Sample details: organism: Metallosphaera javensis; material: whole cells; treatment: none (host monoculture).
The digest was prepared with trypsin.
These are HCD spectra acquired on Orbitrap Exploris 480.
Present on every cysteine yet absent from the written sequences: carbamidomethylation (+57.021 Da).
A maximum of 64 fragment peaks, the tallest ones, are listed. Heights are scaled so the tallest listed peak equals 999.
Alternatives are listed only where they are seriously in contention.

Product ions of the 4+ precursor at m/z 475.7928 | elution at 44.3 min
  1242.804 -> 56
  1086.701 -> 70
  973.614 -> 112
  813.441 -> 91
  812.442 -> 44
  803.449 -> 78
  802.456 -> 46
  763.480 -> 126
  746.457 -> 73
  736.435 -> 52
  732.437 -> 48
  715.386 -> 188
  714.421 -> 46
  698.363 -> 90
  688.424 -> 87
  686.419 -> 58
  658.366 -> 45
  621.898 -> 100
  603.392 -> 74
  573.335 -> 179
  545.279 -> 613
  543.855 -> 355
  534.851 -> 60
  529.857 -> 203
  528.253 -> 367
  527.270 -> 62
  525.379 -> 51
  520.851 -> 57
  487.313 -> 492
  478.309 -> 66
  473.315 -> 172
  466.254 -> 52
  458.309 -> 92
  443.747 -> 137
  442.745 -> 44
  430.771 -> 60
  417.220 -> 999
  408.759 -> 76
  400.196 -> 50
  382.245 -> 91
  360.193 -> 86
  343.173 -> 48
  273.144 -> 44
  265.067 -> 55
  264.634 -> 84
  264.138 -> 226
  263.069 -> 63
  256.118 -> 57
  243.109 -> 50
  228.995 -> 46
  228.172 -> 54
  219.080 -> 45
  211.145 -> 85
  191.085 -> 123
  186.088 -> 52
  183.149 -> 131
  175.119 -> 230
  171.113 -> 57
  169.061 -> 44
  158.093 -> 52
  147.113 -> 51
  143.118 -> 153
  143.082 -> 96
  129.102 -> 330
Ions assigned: 175.119 y1 +R, 360.193 y3 +GQ, 417.220 y4 +G, 545.279 y5 +Q, 273.144 y5²⁺, 658.366 y6 +L, 715.386 y7 +G, 228.172 b2 +KV, 525.379 b5 +IAI, 763.480 b7 +HT, 382.245 b7²⁺, 430.771 b8²⁺ +P, 973.614 b9 +L, 487.313 b9²⁺, 1086.701 b10 +L, 543.855 b10²⁺, 1242.804 b12 +VG, 621.898 b12²⁺, 158.093 y1-NH3, 343.173 y3-NH3, 400.196 y4-NH3, 528.253 y5-NH3, 264.634 y5-NH3²⁺, 698.363 y7-NH3, 736.435 y14-NH3²⁺, 211.145 b2-NH3, 746.457 b7-NH3, 478.309 b9-H2O²⁺, 534.851 b10-H2O²⁺, 143.118 int. GL-CO, 171.113 int. GL, 186.088 int. QG, 243.109 int. QGG
Potential peptides:
1. KVIAIHTPLLVGLQGGQR (confident)
Formula: C86H150N26O22
Theoretical neutral mass: 1899.1418 Da
Matched intensity: 64%
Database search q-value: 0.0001